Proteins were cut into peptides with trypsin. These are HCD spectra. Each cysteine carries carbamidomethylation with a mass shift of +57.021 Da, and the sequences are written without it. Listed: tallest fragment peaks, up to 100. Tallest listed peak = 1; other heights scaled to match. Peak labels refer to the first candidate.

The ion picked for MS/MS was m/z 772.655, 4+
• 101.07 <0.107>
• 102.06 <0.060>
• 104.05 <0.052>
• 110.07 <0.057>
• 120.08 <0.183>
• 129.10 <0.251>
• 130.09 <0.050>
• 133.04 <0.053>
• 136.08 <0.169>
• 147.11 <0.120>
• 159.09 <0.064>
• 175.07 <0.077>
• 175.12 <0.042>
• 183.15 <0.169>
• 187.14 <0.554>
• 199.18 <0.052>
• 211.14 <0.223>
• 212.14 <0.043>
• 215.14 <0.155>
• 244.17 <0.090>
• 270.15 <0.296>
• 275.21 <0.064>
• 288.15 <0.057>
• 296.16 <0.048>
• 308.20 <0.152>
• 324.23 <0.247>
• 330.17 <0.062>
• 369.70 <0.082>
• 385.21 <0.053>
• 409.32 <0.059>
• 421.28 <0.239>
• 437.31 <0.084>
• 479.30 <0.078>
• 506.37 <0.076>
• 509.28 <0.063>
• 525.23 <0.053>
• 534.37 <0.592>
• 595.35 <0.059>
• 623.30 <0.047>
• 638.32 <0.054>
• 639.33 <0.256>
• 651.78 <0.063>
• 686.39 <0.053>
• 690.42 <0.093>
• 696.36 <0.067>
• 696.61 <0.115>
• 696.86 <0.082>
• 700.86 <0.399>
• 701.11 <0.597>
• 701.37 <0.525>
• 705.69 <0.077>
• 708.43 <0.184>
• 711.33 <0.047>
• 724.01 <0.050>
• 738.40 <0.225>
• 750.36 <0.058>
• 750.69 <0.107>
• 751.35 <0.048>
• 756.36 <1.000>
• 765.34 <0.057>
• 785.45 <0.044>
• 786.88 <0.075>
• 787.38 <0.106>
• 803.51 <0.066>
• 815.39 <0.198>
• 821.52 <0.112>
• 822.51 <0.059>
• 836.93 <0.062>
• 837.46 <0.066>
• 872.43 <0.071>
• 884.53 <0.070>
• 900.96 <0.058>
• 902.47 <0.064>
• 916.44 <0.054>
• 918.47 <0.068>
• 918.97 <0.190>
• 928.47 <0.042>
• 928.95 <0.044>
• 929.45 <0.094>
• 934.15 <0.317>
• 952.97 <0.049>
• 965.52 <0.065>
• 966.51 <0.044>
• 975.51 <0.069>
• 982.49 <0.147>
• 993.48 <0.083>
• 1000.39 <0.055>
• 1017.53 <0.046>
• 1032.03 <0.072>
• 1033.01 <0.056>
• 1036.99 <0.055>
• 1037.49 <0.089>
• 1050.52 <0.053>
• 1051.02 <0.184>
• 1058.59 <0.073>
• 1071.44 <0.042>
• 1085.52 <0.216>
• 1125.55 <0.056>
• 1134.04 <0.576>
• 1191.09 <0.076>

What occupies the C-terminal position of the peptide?
That is lysine (K).

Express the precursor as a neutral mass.
First m/z − 1.00728, then × 4: 3086.591 Da.

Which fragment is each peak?
y1 +K 147.11; y2 +K 275.21; y4 +GF 479.30; y5 +C 639.33; y6 +V 738.40; y6++ 369.70; y7 +V 837.46; y8 +Q 965.52; y13++ 786.88; y14++ +G 815.39; y16++ +NL 928.95; y17++ +E 993.48; y18++ +S 1036.99; y19++ +P 1085.52; y19+++ 724.01; y20++ +P 1134.04; y20+++ 756.36; y25+++ 934.15; y25++++ 700.86; b2 +SS 175.07; b3 +L 288.15; b4 +P 385.21; b6 +PL 595.35; b7 +L 708.43; b8 +I 821.52; y1-H2O 129.10; y1-NH3 130.09; b3-H2O 270.15; b7-H2O 690.42; b8-H2O 803.51; int. LPP 308.20; int. PLL 324.23; int. LPPL 421.28; int. PLLI 437.31; int. PPSEN 525.23; int. PPLLI 534.37; int. PPSENL 638.32; immonium Q 101.07; immonium E 102.06; immonium H 110.07; immonium F 120.08; immonium C(cam) 133.04; y25++++ M+1 701.11; y25++++ M+2 701.37; y13++ M+1 787.38; y16++ M+1 929.45; y18++ M+1 1037.49

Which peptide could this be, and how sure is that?
* SSLPPLLIPPSENLGPHEEDQVVCGFKK, 0.99